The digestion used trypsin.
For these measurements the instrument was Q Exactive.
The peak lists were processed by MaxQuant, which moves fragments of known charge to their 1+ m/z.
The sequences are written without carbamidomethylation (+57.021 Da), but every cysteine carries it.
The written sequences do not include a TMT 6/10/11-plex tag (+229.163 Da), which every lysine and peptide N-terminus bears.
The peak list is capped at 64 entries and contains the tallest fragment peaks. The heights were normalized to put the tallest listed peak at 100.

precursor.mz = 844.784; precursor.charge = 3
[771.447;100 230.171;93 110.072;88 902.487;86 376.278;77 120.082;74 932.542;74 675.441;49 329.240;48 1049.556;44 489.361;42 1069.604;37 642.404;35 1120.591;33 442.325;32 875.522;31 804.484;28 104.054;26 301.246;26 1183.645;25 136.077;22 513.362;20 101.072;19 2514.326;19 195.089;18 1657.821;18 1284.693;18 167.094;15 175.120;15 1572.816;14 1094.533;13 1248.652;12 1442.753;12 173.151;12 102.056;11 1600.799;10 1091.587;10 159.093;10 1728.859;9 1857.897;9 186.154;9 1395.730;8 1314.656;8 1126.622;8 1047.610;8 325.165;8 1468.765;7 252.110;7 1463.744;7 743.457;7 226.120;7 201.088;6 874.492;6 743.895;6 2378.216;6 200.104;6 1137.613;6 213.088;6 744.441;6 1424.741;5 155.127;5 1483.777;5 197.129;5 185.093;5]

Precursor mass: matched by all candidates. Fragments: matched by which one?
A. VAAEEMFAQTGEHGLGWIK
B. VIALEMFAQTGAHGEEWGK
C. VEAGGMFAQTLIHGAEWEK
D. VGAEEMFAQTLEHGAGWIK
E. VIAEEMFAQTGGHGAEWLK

The answer is E.

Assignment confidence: confident
What each peak is: 101.072 = imm Q, 102.056 = imm E, 104.054 = imm M, 110.072 = imm H, 120.082 = imm F, 159.093 = imm W, 167.094 = GH-28 internal, 195.089 = GH internal, 200.104 = AQ internal, 201.088 = AE internal, 230.171 = intact tag, 252.110 = GGH internal, 301.246 = a1, 329.240 = b1, 376.278 = y1, 442.325 = b2, 489.361 = y2, 513.362 = b3, 642.404 = b4, 675.441 = y3, 743.457 = a5, 771.447 = b5, 804.484 = y4, 874.492 = a6, 875.522 = y5, 902.487 = b6, 932.542 = y6, 1049.556 = b7, 1069.604 = y7, 1120.591 = b8, 1126.622 = y8, 1183.645 = y9, 1248.652 = b9, 1284.693 = y10, 1395.730 = y11-17, 1463.744 = b12, 1483.777 = y12, 1572.816 = a13, 1600.799 = b13, 1657.821 = b14, 1728.859 = b15, 1857.897 = b16